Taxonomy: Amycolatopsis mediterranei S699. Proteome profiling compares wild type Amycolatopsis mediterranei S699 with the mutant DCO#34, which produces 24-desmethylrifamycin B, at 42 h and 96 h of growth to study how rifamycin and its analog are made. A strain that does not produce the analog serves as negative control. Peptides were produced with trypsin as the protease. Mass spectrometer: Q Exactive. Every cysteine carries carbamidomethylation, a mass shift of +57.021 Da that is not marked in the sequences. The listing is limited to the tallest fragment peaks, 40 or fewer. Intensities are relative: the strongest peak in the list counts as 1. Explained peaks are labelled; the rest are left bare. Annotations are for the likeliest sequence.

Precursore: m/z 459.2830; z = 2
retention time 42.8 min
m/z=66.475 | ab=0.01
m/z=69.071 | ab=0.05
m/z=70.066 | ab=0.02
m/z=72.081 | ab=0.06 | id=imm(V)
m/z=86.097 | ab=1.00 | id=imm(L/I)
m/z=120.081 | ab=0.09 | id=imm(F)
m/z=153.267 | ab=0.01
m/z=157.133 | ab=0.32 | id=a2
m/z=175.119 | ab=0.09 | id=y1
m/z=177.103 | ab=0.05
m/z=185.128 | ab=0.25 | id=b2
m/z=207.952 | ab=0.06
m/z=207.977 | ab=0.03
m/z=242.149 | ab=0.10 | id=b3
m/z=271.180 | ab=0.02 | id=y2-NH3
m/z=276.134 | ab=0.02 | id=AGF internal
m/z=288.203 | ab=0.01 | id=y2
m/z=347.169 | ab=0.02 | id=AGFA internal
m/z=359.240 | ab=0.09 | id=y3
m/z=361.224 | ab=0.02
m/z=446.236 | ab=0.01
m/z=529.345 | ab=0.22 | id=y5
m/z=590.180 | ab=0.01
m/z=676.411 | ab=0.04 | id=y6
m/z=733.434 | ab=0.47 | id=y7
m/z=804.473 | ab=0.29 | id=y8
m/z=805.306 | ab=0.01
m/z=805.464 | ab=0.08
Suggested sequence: IAGFAVALR
Estimated probability: 99%
Alternative assignments: none
Formula: C43H72N12O10
Calculated mass: 916.5494 Da
Precursor error: +2.2 ppm
Intensity explained: 89%
Cleavages seen: 7 of 8
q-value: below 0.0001
Organism: Amycolatopsis mediterranei
Precursor neutral mass: 916.551 Da
Residues whose order the peaks leave open: A5-V6